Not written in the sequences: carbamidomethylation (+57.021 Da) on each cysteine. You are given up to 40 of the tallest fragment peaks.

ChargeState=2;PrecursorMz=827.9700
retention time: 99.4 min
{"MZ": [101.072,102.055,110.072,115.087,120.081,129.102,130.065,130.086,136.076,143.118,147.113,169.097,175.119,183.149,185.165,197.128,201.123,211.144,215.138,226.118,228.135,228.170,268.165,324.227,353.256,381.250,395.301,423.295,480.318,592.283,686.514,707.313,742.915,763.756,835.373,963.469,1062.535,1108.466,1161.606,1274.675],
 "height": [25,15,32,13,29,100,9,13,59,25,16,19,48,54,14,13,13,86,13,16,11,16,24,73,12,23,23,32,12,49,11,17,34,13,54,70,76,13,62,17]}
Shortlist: {"GIPLLVVKQDGCSLR": "99%"}
Mods: only the fixed ones
Chemical formula: C72H127N21O21S
Explained intensity: 51%
Bond coverage: 10 of 14
Observed mass: 1653.925 Da
Order taken from the database: G1-I2, G11-L14
Marked peaks:
- Imm-Q, 101.072
- a2, 143.118
- y1, 175.119
- b3, 268.165
- internal IPL, 324.227
- a4, 353.256
- b4, 381.250
- internal PLLV, 423.295
- y5, 592.283
- y6, 707.313
- y13(2+), 742.915
- y7, 835.373
- y8, 963.469
- y9, 1062.535
- y10, 1161.606
- y11, 1274.675

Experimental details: Origin (species): Homo sapiens. Conditions of this sample: material: peripheral blood mononuclear cells; treatment: inflammatory stimulation; extract: cytoplasmic protein fraction; method: Q Exactive, shotgun LC-MS/MS. Digestion was done with trypsin. The data were collected using HCD fragmentation.